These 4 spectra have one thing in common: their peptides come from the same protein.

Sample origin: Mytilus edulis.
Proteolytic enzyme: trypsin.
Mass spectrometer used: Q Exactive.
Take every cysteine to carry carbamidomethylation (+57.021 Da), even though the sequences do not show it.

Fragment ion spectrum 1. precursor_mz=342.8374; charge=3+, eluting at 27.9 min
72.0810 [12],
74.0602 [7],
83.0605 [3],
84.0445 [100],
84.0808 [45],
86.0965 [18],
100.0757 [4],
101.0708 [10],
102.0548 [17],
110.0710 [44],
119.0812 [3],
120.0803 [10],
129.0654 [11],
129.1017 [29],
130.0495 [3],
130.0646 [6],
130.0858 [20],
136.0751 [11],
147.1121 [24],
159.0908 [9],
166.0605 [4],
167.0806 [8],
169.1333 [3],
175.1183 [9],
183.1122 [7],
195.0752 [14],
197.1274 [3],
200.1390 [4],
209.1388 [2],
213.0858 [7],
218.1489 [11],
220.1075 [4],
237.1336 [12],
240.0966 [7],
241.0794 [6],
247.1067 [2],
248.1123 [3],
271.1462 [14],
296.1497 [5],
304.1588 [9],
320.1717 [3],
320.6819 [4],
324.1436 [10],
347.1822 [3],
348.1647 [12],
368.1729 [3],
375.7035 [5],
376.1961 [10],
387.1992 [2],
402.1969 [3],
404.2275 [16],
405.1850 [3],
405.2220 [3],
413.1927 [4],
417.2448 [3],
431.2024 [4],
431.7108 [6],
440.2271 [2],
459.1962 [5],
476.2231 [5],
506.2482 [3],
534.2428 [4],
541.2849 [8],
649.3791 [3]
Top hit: EEQVHWAK
Chance of being right: 99%
Fragment annotation:
ion	m/z
y1	147.1121
y1^2+	74.0602
y2	218.1489
y3	404.2275
y4	541.2849
y4^2+	271.1462
y5^2+	320.6819
b6^2+	405.1850
y1-H2O	129.1017
y1-NH3	130.0858
y2-H2O	200.1390
y3-NH3	387.1992
y6-NH3^2+	376.1961
y7-H2O^2+	440.2271
b2-H2O	241.0794
a1	102.0548
imm(V)	72.0810
imm(E-H2O)	84.0445
imm(K-NH3)	84.0808
imm(Q)	101.0708
imm(H)	110.0710
imm(W)	159.0908

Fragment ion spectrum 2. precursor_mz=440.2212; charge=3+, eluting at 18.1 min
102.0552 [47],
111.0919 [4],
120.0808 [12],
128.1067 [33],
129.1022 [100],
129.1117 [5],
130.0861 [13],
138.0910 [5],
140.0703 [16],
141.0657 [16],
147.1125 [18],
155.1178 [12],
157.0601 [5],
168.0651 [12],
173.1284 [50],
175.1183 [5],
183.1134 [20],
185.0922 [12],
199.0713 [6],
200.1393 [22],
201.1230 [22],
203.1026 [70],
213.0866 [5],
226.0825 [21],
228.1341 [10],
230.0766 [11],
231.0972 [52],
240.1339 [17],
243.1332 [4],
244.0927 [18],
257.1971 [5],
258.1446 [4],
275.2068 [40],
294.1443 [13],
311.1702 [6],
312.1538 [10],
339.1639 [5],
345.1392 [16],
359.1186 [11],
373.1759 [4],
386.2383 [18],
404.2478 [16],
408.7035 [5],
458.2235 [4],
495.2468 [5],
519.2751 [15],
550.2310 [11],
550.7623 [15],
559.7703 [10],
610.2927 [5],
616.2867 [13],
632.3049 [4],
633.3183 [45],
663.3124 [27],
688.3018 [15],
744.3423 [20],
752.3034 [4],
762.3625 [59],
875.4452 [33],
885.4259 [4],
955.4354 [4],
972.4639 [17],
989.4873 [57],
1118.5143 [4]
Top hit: VTENLENDEKK
Chance of being right: 99%
Fragment annotation:
ion	m/z
y1	147.1125
y2	275.2068
y3	404.2478
y4	519.2751
y5	633.3183
y6	762.3625
y7	875.4452
y8	989.4873
y8^2+	495.2468
y9^2+	559.7703
y10^2+	610.2927
b2	201.1230
y1-H2O	129.1022
y1-NH3	130.0861
y2-H2O	257.1971
y3-H2O	386.2383
y5-NH3	616.2867
y8-NH3	972.4639
y9-H2O^2+	550.7623
b2-H2O	183.1134
b3-H2O	312.1538
a2	173.1284
int(NL-CO)	200.1393
int(TE-CO)	203.1026
int(TE-H2O)	213.0866
int(EN-H2O)	226.0825
int(NL)	228.1341
int(ND)	230.0766
int(TE)	231.0972
int(EK-H2O)	240.1339
int(LE)	243.1332
int(EN)	244.0927
int(EK)	258.1446
int(TEN)	345.1392
int(END)	359.1186
int(TENL)	458.2235
imm(E)	102.0552

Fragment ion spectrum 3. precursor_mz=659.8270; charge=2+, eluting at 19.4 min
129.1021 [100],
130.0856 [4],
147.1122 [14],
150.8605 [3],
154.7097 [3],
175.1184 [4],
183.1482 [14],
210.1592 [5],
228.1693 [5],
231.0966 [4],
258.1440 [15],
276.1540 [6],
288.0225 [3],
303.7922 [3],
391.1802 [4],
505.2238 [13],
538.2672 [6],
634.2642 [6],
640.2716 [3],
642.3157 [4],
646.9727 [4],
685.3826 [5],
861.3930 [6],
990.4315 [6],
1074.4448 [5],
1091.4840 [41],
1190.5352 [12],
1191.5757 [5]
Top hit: KVTENLENDEK
Chance of being right: 99%
Fragment annotation:
ion	m/z
y1	147.1122
y2	276.1540
y3	391.1802
y4	505.2238
y5	634.2642
y7	861.3930
y8	990.4315
y9	1091.4840
b2	228.1693
b6	685.3826
y1-H2O	129.1021
y1-NH3	130.0856
y2-H2O	258.1440
y9-NH3	1074.4448
b2-H2O	210.1592
int(TE)	231.0966

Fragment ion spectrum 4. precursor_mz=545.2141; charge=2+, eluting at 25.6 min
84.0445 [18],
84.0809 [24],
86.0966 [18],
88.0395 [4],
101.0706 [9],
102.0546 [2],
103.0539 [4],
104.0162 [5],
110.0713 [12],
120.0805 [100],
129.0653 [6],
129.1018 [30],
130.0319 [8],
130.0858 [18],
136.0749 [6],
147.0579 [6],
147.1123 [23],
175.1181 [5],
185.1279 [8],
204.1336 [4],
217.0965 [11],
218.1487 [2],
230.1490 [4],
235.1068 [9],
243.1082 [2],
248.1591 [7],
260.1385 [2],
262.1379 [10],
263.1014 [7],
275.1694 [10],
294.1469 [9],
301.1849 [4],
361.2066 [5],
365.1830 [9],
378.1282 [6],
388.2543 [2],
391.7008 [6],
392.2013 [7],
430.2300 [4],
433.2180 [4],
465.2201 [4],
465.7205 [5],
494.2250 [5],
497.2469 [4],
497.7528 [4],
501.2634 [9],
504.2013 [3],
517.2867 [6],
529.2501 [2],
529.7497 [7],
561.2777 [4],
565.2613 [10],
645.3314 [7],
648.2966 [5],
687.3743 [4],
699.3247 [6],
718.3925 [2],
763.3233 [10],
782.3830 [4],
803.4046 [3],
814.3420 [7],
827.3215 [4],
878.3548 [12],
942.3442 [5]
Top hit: FDDM(ox)AEAM(ox)K
Chance of being right: 99%
Fragment annotation:
ion	m/z
y1	147.1123
y2	294.1469
y3	365.1830
y4	494.2250
y5	565.2613
y7	827.3215
y8	942.3442
b2	263.1014
b3	378.1282
y1-H2O	129.1018
y1-NH3	130.0858
y2-CH4SO	230.1490
y3-CH4SO	301.1849
y4-CH4SO	430.2300
y5-CH4SO	501.2634
y6-CH4SO	648.2966
y7-CH4SO	763.3233
y8-CH4SO	878.3548
a2	235.1068
imm(E-H2O)	84.0445
imm(K-NH3)	84.0809
imm(D)	88.0395
imm(E)	102.0546
imm(F)	120.0805

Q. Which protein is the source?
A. YWHAB_Q_Z (MEDL_42393, A0A8S3TGS3).

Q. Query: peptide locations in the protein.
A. EEQVHWAK (7-14), FDDMAEAMK (22-30), KVTENLENDEK (31-41), VTENLENDEKK (32-42).

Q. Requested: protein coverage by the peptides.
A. 29 out of 248 residues (12%).